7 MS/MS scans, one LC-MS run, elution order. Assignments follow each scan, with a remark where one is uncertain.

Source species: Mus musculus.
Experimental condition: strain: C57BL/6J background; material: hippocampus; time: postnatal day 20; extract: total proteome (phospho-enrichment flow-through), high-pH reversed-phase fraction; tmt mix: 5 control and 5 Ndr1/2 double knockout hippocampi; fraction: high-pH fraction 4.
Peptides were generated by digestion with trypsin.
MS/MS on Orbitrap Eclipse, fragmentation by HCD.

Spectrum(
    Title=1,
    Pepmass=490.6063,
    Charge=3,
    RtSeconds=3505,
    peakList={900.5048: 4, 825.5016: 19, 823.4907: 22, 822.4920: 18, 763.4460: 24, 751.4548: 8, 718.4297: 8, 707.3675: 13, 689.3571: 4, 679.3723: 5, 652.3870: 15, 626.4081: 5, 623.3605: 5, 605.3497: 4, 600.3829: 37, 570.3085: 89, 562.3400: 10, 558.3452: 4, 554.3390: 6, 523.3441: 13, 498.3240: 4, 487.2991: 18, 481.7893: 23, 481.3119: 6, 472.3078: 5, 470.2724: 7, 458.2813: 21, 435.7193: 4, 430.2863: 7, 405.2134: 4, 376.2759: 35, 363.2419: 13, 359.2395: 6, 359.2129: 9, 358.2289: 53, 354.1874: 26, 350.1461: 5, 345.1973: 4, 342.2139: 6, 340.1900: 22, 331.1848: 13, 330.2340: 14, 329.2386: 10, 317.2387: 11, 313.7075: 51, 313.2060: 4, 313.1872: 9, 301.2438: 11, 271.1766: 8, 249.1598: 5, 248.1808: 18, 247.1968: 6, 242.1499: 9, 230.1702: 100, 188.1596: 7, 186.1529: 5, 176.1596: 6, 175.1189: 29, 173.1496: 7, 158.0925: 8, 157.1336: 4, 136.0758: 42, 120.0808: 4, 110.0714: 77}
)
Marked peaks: 175.12 = y1 +R, 359.24 = y3 +AL, 487.30 = y4 +Q, 600.38 = y5 +L, 763.45 = y6 +Y, 900.50 = y7 +H, 358.23 = b1 +[+229.1629]-Q, 570.31 = b3 +PN[+0.9840], 707.37 = b4 +H, 354.19 = b4++, 435.72 = b5++ +Y, 158.09 = y1-NH3, 271.18 = y2-NH3, 342.21 = y3-NH3, 470.27 = y4-NH3, 689.36 = b4-H2O, 330.23 = a1, 679.37 = a4, 242.15 = internal LQ, 313.19 = internal LQA, 350.15 = internal PN[+0.9840]H, 405.21 = internal YLQ, 110.07 = immonium H, 136.08 = immonium Y, 230.17 = cleaved tag
Leading candidate: [+229.1629]-QPN[+0.9840]HYLQALR
Confidence: 95%
Elemental formula: C63[13C]4H105N18[15N]O18
Share of listed intensity explained: 57%
Backbone bonds with an ion: 7 of 9
Taxon: Mus musculus
Precursor neutral mass: 1468.797 Da

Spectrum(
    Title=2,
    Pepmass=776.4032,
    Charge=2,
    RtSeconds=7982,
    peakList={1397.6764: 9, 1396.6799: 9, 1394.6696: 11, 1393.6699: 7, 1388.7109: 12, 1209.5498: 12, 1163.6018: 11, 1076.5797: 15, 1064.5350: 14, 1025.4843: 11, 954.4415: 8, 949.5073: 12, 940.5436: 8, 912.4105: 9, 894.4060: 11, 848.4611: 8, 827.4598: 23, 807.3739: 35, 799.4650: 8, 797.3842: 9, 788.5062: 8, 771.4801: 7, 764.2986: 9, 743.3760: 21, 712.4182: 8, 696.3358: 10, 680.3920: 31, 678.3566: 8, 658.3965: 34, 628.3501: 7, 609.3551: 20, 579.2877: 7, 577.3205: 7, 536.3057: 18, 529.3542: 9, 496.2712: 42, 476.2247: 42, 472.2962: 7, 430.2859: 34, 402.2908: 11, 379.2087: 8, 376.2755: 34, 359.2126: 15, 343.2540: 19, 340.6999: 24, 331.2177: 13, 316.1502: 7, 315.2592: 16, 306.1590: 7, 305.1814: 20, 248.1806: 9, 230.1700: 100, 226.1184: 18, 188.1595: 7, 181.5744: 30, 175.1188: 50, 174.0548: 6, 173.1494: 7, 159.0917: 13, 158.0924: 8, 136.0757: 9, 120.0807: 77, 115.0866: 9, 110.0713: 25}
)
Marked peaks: 175.12 = y1 +R, 476.22 = y3 +WD, 894.41 = y6 +IW[+3.9949]D, 1209.55 = y9 +SVE, 343.25 = b1 +[+229.1629]-L, 430.29 = b2 +S, 529.35 = b3 +V, 658.40 = b4 +E, 771.48 = b5 +I, 1076.58 = b7 +W[+3.9949]D, 158.09 = y1-NH3, 764.30 = y5-NH3, 315.26 = a1, 402.29 = a2, 316.15 = internal SVE, 159.09 = immonium W, 230.17 = cleaved tag
Leading candidate: [+229.1629]-LSVEIW[+3.9949]DWDR
Confidence: 90%
Elemental formula: C68[13C]4H107N16[15N]O21
Share of listed intensity explained: 36%
Backbone bonds with an ion: 7 of 9
Taxon: Mus musculus
Precursor neutral mass: 1550.792 Da

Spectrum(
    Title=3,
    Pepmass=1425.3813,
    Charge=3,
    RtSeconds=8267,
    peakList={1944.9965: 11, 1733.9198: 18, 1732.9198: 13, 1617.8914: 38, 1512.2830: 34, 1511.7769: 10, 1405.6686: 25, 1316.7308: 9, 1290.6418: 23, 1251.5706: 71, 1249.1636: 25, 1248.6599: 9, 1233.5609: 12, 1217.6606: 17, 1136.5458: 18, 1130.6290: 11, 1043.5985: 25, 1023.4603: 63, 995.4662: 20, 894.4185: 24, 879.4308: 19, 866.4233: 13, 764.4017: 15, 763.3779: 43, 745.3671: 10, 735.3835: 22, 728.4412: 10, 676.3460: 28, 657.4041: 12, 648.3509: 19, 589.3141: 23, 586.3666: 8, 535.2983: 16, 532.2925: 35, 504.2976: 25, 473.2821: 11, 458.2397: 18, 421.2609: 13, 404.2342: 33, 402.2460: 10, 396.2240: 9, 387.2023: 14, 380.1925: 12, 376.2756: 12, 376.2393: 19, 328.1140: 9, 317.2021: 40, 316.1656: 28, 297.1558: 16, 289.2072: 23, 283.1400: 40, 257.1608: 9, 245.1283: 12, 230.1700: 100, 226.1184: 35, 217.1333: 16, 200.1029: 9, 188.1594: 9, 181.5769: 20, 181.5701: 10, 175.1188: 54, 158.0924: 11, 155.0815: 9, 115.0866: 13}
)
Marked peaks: 175.12 = y1 +R, 402.25 = y4 +GAV, 473.28 = y5 +A, 586.37 = y6 +I, 657.40 = y7 +A, 728.44 = y8 +A, 1043.60 = y11 +PFA, 1130.63 = y12 +S, 1217.66 = y13 +S, 1316.73 = y14 +V, 1617.89 = y17 +SLT, 1732.92 = y18 +D, 1945.00 = y20 +PD, 1248.66 = y25++, 1511.78 = y30++, 1290.64 = y38+++, 317.20 = b1 +[+229.1629]-S, 404.23 = b2 +S, 532.29 = b3 +Q, 589.31 = b4 +G, 676.35 = b5 +S, 763.38 = b6 +S, 894.42 = b7 +M, 1023.46 = b8 +E, 1136.55 = b9 +I, 1251.57 = b10 +D, 158.09 = y1-NH3, 257.16 = y2-NH3, 745.37 = b6-H2O, 1233.56 = b10-H2O, 289.21 = a1, 376.24 = a2, 504.30 = a3, 648.35 = a5, 735.38 = a6, 866.42 = a7, 995.47 = a8, 155.08 = internal PG, 200.10 = internal QA, 217.13 = internal PF-CO, 226.12 = internal PQ, 245.13 = internal PF, 283.14 = internal PGQ, 297.16 = internal PQA, 316.17 = internal PFA, 328.11 = internal PDD, 387.20 = internal PFAA, 396.22 = internal PGQL, 458.24 = internal PFAAA, 230.17 = cleaved tag, 1249.16 = y25++ 13C, 1512.28 = y30++ 13C, 1733.92 = y18 13C
Leading candidate: [+229.1629]-SSQGSSMEIDPQATEPGQLRPDDSLTVSSPFAAAIAGAVR isolated at M+1
Confidence: 99%
Elemental formula: C178[13C]4H295N50[15N]O65S
Share of listed intensity explained: 88%
Backbone bonds with an ion: 24 of 39
Taxon: Mus musculus
Precursor neutral mass: 4273.122 Da (M+1 peak)

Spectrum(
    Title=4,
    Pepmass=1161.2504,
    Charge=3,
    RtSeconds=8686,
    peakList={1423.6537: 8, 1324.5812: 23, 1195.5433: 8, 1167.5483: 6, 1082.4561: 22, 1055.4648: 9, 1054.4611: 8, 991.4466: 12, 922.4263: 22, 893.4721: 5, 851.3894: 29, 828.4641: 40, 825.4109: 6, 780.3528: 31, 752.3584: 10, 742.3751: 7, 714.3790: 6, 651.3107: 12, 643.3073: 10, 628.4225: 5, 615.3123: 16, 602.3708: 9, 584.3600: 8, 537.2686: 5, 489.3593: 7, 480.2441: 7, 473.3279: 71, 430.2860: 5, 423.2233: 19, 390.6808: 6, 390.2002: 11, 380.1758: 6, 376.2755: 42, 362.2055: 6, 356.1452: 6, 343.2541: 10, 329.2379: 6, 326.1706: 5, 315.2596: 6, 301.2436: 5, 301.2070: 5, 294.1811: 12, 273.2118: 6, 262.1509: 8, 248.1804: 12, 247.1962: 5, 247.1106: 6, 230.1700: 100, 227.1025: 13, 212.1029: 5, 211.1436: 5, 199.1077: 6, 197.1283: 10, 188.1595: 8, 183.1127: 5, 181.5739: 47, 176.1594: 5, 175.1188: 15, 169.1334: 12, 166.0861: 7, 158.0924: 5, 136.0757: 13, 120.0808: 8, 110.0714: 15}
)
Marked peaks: 376.28 = y1 +K[+229.1629], 473.33 = y2 +P, 602.37 = y3 +E, 828.46 = y5 +PE, 390.20 = b1 +[+229.1629]-C[+57.0215], 537.27 = b2 +F, 651.31 = b3 +N, 780.35 = b4 +E, 851.39 = b5 +A, 922.43 = b6 +A, 1082.46 = b7 +C[+57.0215], 1195.54 = b8 +I, 1324.58 = b9 +E, 1423.65 = b10 +V, 584.36 = y3-H2O, 714.38 = y4-NH3, 362.21 = a1, 752.36 = a4, 1054.46 = a7, 1167.55 = a8, 169.13 = internal VP-CO, 197.13 = internal VP, 199.11 = internal PE-CO, 227.10 = internal PE, 247.11 = internal VM[+15.9949], 294.18 = internal VPP, 326.17 = internal EVP, 356.15 = internal PEE, 423.22 = internal EVPP, 480.24 = internal PPVEG, 643.31 = internal PPVEGY, 120.08 = immonium F, 136.08 = immonium Y, 230.17 = cleaved tag, 1055.46 = a7 13C
Leading candidate: [+229.1629]-C[+57.0215]FNEAAC[+57.0215]IEVPPVEGYVM[+15.9949]VLQPEEPK[+229.1629] isolated at M+2
Confidence: 95%
Elemental formula: C149[13C]8H245N33[15N]2O47S3
Share of listed intensity explained: 70%
Backbone bonds with an ion: 14 of 25
Taxon: Mus musculus
Precursor neutral mass: 3480.729 Da (M+2 peak)

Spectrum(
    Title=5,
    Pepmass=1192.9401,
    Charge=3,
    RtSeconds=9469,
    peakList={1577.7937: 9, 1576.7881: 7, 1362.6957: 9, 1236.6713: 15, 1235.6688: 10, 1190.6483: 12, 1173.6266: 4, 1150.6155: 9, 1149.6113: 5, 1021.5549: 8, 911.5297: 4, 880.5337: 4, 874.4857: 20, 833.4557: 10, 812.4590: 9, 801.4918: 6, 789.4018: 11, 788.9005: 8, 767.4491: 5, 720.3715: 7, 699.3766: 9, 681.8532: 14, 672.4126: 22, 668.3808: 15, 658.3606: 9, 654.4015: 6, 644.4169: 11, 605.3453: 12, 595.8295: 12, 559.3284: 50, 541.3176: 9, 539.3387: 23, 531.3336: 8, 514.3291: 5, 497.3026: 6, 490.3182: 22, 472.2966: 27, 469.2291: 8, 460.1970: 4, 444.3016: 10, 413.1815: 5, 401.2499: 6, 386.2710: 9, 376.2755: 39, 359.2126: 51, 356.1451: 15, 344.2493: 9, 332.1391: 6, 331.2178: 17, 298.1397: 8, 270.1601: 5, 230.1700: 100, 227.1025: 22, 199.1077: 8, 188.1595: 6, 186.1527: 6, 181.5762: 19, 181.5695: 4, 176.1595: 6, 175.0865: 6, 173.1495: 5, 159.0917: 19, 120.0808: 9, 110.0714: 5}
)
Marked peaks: 376.28 = y1 +K[+229.1629], 490.32 = y2 +N, 605.35 = y3 +D, 720.37 = y4 +D, 833.46 = y5 +L, 386.27 = b1 +[+229.1629]-R, 514.33 = b2 +Q, 1190.65 = b7, 595.83 = b7++, 1362.70 = b9 +GD, 681.85 = b9++, 1576.79 = b11 +VD, 788.90 = b11++, 497.30 = b2-NH3, 699.38 = b3-NH3, 812.46 = b4-NH3, 911.53 = b5-NH3, 1173.63 = b7-NH3, 413.18 = internal PEW, 120.08 = immonium F, 159.09 = immonium W, 230.17 = cleaved tag, 789.40 = b11++ 13C, 1577.79 = b11 13C
Leading candidate: [+229.1629]-RQW[+15.9949]IVFDGDVDPEWVENLNSVLDDNK[+229.1629]
Confidence: 40%
Precursor neutral mass: 3575.798 Da

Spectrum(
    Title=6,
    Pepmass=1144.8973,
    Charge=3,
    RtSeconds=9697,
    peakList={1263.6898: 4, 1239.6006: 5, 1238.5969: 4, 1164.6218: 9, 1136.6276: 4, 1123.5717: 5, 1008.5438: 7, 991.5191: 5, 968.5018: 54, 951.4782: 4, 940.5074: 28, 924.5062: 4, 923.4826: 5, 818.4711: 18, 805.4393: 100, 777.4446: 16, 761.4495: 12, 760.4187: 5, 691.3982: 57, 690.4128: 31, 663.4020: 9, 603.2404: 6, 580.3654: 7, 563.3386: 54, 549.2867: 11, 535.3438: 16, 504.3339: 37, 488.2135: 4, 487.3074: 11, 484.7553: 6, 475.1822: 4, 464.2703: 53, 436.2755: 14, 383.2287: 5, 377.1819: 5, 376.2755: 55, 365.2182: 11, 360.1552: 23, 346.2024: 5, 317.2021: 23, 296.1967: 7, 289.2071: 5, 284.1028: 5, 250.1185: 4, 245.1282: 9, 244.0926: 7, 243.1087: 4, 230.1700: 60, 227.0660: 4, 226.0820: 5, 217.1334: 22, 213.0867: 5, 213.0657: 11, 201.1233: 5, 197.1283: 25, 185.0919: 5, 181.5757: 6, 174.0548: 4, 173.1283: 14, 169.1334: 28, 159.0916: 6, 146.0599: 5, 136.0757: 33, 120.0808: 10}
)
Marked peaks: 376.28 = y1 +K[+229.1629], 504.33 = y2 +Q, 690.41 = y3 +W, 761.45 = y4 +A, 818.47 = y5 +G, 1008.54 = y6 +W[+3.9949], 1123.57 = y7 +D, 1238.60 = y8 +D, 317.20 = b1 +[+229.1629]-S, 464.27 = b2 +F, 563.34 = b3 +V, 691.40 = b4 +Q, 805.44 = b5 +N, 968.50 = b6 +Y, 1164.62 = b8 +PV, 1263.69 = b9 +V, 487.31 = y2-NH3, 991.52 = y6-NH3, 951.48 = b6-NH3, 289.21 = a1, 436.28 = a2, 535.34 = a3, 663.40 = a4, 777.44 = a5, 940.51 = a6, 1136.63 = a8, 169.13 = internal PV-CO, 173.13 = internal SI-CO, 185.09 = internal DP-CO, 197.13 = internal PV, 201.12 = internal SI, 213.09 = internal DP, 217.13 = internal PF-CO, 243.11 = internal QN, 244.09 = internal DQ, 245.13 = internal PF, 296.20 = internal PVV, 360.16 = internal DPF, 383.23 = internal PVVS, 475.18 = internal DPFD, 488.21 = internal PFDQ, 603.24 = internal PFDQD, 120.08 = immonium F, 136.08 = immonium Y, 159.09 = immonium W, 230.17 = cleaved tag, 1239.60 = y8 13C
Leading candidate: [+229.1629]-SFVQNYPVVSIEDPFDQDDW[+3.9949]GAWQK[+229.1629]
Confidence: 90%
Elemental formula: C152[13C]8H228N34[15N]2O48
Share of listed intensity explained: 90%
Backbone bonds with an ion: 16 of 24
Taxon: Mus musculus
Precursor neutral mass: 3431.670 Da

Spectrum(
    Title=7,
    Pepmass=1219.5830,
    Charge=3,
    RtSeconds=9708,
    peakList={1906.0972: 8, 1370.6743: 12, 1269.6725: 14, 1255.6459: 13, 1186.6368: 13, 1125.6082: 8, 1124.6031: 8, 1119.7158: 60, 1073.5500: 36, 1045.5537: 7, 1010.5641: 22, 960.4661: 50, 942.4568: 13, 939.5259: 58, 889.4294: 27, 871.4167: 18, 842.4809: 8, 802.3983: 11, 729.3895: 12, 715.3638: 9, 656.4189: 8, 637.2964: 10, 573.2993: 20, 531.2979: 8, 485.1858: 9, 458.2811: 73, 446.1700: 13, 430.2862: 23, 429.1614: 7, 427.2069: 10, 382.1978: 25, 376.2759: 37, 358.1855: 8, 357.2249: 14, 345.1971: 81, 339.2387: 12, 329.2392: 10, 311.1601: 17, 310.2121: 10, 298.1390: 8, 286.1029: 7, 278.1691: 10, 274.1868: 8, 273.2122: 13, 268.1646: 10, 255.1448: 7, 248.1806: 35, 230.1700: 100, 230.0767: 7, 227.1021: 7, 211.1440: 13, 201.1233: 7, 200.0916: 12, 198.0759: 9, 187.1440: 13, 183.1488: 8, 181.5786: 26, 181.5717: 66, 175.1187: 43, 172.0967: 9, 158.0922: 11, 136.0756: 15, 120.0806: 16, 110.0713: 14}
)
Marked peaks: 175.12 = y1 +R, 274.19 = y2 +V, 637.30 = y5 +SEM[+15.9949], 345.20 = b1 +[+229.1629]-D, 458.28 = b2 +I, 715.36 = b4 +PC[+57.0215], 802.40 = b5 +S, 889.43 = b6 +S, 960.47 = b7 +A, 1073.55 = b8 +L, 1186.64 = b9 +L, 158.09 = y1-NH3, 357.22 = y3-CH4SO, 573.30 = y5-CH4SO, 729.39 = y7-CH4SO, 939.53 = y9-CH4SO, 1010.56 = y10-CH4SO, 1124.60 = y11-CH4SO, 1255.65 = y12-CH4SO, 1370.67 = y13-CH4SO, 871.42 = b6-H2O, 942.46 = b7-H2O, 1269.67 = b10-H2O, 430.29 = a2, 1045.55 = a8, 268.16 = internal PLG, 446.17 = internal C[+57.0215]GLD, 120.08 = immonium F, 230.17 = cleaved tag, 1125.61 = y11-CH4SO 13C
Leading candidate: [+229.1629]-DIPC[+57.0215]SSALLTIDDNFC[+57.0215]GLDMNAPLGVSEM[+15.9949]VR isolated at M+1
Confidence: 70%
Competing matches: [+229.1629]-DIPC[+57.0215]SSALLTIDDNFC[+57.0215]GLDM[+15.9949]NAPLGVSEMVR isolated at M+1 - 20%
These differ only in where the modification sits.
Taxon: Mus musculus
Precursor neutral mass: 3655.727 Da (M+1 peak)